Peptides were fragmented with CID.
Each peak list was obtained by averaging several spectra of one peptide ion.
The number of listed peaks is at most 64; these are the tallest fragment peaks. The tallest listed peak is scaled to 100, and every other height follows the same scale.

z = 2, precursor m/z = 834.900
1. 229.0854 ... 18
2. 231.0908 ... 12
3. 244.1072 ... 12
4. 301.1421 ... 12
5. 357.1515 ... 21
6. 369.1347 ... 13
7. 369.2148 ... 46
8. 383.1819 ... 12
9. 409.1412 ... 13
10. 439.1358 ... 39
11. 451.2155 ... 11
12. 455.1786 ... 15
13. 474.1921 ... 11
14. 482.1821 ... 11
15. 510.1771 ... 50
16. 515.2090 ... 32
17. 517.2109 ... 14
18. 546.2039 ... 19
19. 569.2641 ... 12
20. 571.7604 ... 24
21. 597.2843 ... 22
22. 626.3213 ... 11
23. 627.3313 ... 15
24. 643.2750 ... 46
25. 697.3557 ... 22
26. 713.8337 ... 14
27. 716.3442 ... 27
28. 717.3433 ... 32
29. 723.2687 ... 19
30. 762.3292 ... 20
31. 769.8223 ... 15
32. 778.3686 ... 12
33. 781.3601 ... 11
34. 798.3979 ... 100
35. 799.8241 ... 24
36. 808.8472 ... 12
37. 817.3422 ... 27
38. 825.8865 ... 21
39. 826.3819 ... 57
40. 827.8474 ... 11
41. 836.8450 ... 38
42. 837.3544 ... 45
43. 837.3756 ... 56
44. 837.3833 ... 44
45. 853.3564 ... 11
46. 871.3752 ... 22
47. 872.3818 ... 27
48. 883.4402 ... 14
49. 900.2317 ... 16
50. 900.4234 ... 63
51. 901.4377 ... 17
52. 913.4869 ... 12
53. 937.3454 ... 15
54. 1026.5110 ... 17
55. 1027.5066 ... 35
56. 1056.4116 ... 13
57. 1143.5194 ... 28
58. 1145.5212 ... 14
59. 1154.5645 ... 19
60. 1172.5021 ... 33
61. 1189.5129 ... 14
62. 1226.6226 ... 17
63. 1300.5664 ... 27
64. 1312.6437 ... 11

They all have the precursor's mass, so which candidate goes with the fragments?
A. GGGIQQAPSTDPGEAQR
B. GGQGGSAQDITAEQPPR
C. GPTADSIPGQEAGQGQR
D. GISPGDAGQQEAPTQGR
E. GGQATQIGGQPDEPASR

B fits best.

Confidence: 99%
What each peak is: 369.2148 (y3); 626.3213 (y5); 697.3557 (y6); 798.3979 (y7); 1026.5110 (y9); 1154.5645 (y10); 1312.6437 (y12); 713.8337 (y14++); 357.1515 (b5); 515.2090 (b7); 643.2750 (b8); 871.3752 (b10); 1172.5021 (b13); 1300.5664 (b14); 781.3601 (y7-NH3); 569.2641 (y10-NH3++); 853.3564 (b10-H2O); 825.8865 (precursor-H2O++); 826.3819 (precursor-NH3++)